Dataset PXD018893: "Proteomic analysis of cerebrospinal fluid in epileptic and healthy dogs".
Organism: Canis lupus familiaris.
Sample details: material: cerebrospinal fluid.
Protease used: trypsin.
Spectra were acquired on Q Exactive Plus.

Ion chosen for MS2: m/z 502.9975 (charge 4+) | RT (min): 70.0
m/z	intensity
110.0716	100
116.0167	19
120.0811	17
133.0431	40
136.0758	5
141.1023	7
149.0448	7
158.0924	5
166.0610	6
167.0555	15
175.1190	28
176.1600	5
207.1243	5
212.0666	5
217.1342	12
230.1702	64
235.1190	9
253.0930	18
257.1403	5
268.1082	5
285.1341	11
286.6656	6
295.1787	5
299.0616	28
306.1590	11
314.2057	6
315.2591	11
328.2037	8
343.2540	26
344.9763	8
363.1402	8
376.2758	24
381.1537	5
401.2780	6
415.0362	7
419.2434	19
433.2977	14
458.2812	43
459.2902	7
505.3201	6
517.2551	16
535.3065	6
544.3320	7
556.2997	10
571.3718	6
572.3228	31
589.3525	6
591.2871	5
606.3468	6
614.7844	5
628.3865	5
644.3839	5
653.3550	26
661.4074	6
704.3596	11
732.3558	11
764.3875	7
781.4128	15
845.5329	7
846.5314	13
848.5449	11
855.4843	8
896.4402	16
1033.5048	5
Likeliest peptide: (tmt)-LDNC(cam)PFHDQPHLMR - high
Monoisotopic mass: 2007.9610 Da
Intensity explained: 66%
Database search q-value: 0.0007
Observed mass: 2007.961 Da
Peptide ends: one end was not made by the enzyme
Stretches of unproven order: P5-F6
Fragment matches:
110.0716,imm(H)
120.0811,imm(F)
133.0431,imm(C(cam))
158.0924,y1-NH3
175.1190,y1
207.1243,int(PH-CO)
230.1702,cleaved tag
235.1190,int(PH)
253.0930,int(HD)
257.1403,int(FH-CO)
285.1341,int(FH)
306.1590,y2
315.2591,a1
343.2540,b1
381.1537,int(HDQ)
419.2434,y3
458.2812,b2
517.2551,y8++
544.3320,a3
556.2997,y4
572.3228,b3
614.7844,b8++
653.3550,y5
704.3596,a4
732.3558,b4
764.3875,y6-NH3
781.4128,y6
896.4402,y7
1033.5048,y8